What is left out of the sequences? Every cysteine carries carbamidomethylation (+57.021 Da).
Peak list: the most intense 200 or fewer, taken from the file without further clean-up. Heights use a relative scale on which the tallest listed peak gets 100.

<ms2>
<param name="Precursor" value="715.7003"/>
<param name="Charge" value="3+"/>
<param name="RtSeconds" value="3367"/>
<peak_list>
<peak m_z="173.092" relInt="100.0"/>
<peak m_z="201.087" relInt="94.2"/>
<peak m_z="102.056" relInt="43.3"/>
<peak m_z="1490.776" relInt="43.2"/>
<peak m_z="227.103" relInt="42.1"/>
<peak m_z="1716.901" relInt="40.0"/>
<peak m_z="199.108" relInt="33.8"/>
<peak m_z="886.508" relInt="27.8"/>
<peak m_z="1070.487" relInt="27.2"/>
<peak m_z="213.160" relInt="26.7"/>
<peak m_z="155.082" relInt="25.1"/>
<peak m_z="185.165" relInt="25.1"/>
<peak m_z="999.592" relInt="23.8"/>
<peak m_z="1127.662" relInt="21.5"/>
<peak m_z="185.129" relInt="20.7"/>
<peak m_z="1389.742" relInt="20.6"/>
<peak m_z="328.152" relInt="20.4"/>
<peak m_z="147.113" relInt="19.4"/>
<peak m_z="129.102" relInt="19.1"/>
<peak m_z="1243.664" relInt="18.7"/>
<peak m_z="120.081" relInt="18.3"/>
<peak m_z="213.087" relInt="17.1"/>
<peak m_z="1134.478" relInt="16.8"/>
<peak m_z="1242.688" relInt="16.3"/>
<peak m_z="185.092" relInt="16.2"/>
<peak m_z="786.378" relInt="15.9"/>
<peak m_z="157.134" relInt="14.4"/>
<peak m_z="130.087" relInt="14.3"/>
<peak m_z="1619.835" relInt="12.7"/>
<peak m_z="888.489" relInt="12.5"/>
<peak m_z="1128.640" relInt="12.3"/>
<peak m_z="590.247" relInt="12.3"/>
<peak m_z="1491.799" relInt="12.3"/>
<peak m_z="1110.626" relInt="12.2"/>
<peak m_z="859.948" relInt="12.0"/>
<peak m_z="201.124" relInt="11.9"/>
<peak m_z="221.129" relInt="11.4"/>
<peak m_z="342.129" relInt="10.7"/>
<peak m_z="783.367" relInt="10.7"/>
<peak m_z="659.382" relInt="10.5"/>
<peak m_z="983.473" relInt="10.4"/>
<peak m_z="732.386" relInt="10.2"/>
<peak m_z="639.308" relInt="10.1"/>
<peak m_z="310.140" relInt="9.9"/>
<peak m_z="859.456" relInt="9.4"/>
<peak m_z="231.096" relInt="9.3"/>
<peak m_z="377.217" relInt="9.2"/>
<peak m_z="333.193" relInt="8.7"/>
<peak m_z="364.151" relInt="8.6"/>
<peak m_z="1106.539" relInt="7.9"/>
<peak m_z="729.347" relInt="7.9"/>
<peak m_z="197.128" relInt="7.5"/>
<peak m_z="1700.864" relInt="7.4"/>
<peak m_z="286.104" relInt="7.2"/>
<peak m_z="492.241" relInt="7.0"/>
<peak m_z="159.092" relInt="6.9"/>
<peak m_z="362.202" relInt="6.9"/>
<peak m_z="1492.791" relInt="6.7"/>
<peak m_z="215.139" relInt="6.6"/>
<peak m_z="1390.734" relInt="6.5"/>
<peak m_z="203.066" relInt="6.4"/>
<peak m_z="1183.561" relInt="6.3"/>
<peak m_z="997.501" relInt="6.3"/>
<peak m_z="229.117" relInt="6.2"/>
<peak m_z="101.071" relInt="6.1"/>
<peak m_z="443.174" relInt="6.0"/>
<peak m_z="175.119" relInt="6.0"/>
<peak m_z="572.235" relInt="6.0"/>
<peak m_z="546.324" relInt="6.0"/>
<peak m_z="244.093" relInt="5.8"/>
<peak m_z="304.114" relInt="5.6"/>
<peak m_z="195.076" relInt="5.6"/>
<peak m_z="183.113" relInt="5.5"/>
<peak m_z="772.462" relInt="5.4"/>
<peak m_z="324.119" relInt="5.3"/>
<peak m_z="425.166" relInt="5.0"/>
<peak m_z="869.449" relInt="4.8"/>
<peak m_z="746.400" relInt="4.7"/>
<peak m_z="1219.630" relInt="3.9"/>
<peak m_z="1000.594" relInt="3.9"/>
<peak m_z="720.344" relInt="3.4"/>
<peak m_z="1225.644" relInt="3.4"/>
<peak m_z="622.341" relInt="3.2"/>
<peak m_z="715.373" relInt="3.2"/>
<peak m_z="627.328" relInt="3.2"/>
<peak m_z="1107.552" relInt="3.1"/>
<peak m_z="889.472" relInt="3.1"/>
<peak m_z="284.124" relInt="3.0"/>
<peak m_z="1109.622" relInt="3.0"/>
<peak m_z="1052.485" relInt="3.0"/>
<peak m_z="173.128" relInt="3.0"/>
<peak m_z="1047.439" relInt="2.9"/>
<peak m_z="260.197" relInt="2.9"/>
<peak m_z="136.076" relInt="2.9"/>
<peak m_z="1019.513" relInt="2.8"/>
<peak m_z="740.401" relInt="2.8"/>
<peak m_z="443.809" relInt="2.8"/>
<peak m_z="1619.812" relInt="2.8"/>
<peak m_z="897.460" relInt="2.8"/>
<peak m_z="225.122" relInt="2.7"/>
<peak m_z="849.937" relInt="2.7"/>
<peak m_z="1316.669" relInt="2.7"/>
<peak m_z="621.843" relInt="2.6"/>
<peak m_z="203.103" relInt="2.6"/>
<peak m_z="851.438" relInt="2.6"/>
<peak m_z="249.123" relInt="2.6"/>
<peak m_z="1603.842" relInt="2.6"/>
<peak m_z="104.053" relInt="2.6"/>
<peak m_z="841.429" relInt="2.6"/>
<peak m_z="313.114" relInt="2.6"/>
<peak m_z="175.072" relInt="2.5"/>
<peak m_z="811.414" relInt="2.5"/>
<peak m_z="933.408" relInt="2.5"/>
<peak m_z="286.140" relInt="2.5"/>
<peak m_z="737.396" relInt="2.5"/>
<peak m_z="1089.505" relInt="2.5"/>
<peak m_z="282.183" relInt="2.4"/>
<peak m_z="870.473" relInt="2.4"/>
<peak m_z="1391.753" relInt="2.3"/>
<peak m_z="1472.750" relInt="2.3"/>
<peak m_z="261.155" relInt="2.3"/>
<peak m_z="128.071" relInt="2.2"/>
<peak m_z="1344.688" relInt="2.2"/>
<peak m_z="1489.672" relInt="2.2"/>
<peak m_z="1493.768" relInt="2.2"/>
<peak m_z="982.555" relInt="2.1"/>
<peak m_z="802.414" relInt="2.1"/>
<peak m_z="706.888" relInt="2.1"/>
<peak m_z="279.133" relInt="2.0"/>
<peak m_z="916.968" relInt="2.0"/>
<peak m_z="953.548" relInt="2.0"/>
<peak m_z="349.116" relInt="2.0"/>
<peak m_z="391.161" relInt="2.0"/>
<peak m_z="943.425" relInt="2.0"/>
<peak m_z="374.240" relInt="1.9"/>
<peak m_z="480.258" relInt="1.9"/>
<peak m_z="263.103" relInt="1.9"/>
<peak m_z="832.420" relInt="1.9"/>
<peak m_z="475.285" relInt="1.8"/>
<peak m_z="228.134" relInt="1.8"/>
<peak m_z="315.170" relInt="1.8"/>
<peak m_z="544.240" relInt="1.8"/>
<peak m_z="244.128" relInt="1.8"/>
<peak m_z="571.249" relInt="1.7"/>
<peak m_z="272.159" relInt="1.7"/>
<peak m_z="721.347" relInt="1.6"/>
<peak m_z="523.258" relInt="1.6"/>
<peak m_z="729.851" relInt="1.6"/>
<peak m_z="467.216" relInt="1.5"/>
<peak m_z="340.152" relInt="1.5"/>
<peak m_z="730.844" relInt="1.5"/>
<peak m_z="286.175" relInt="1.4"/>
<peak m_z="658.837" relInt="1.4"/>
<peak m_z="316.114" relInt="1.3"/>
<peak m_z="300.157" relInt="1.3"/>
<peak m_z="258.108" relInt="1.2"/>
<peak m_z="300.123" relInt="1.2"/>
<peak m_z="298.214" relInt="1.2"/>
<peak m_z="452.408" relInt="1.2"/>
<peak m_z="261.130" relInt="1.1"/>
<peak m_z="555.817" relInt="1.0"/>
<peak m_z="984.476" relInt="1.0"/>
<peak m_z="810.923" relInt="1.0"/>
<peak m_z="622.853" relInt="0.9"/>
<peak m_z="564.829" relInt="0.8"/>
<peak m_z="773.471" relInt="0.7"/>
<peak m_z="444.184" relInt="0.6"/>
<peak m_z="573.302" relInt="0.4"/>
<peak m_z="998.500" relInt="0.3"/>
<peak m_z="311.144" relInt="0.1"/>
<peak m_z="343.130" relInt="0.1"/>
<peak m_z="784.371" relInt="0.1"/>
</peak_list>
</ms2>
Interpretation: AEIDPETFDQLNIRENIK (confidence 0.50); or AEIDPETFDQLNIRENLK (confidence 0.50)
The I/L forms fit the peaks equally well.
Precursor neutral mass: 2144.079 Da
Fragment annotation for the leading candidate:
173.09	a2
201.09	b2
102.06	imm. E
1490.78	y12
1716.90	y14
886.51	y7
999.59	y8
1127.66	y9
1389.74	y11
328.15	PET internal
147.11	y1
129.10	y1-H2O
120.08	imm. F
1242.69	y10
130.09	y1-NH3
1619.84	y13
590.25	PETFD internal
1110.63	y9-NH3
342.13	DPE internal
659.38	y5
310.14	PET-H2O internal
364.15	TFD internal
1390.73	y11 isotope
101.07	imm. Q
443.17	DPET internal
772.46	y6
324.12	DPE-H2O internal
1000.59	y8 isotope
1225.64	y10-NH3
622.34	y10++ isotope
1109.62	y9-H2O
260.20	y2
849.94	y14-H2O++
621.84	y10++
737.40	y12-NH3++
982.56	y8-NH3
391.16	FDQ internal
374.24	y3
286.18	a3
555.82	y9-NH3++
773.47	y6 isotope
311.14	PET-H2O internal isotope
343.13	DPE internal isotope
Looks chimeric with: IVLSMGVGEALTNK, charge 2, m/z 716.40; its peaks: b2 213.16, y2 261.16, y3 362.20, y4 475.29, y5 546.32, y7 732.39, y10 1019.51, y12 1219.63

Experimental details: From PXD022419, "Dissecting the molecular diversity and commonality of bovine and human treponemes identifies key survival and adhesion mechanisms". Recorded for this sample: material: cell pellet. The digesting enzyme was trypsin. MS/MS acquired on Q Exactive.